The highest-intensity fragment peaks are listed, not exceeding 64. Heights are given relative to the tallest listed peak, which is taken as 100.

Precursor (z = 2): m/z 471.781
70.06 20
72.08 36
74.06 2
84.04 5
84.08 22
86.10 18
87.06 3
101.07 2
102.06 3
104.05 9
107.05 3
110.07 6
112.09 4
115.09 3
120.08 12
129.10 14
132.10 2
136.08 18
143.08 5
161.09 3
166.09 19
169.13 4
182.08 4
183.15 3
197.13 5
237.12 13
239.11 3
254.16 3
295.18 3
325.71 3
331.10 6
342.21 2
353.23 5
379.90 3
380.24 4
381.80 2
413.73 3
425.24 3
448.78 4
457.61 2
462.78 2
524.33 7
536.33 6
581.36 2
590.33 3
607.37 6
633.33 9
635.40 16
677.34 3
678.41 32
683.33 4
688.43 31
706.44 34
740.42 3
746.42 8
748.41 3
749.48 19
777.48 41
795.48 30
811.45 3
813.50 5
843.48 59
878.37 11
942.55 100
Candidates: {"VPRPGKAAF": "almost certain"}
Modified residues: none; Molecular formula: C44H71N13O10; Theoretical neutral mass: 941.5447 Da; Intensity explained: 66%; From protein: Lysine-specific demethylase 4B (KDM4B, O94953); Taxon: Homo sapiens; Observed mass: 941.547 Da; Residues whose order the peaks leave open: P4-K6
What each peak is:
166.09,y1
237.12,y2
590.33,y6
843.48,y8
197.13,b2
353.23,b3
635.40,b6
706.44,b7
777.48,b8
413.73,y8-NH3^2
688.43,b7-H2O
380.24,b8-H2O^2
169.13,a2
749.48,a8
462.78,precursor-H2O^2
942.55,precursor
115.09,int. AA-CO
143.08,int. AA
254.16,int. PR
536.33,int. PRPGK
607.37,int. PRPGKA
70.06,imm. P
72.08,imm. V
84.08,imm. K-NH3
112.09,imm. R-NH3
120.08,imm. F

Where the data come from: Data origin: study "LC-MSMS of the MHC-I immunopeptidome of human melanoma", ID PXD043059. Taxonomy: Homo sapiens. Sample conditions: extract: MHC class I immunoprecipitated peptides. No digest: the peptides were measured without adding a protease. Mass spectrometer used: orbitrap.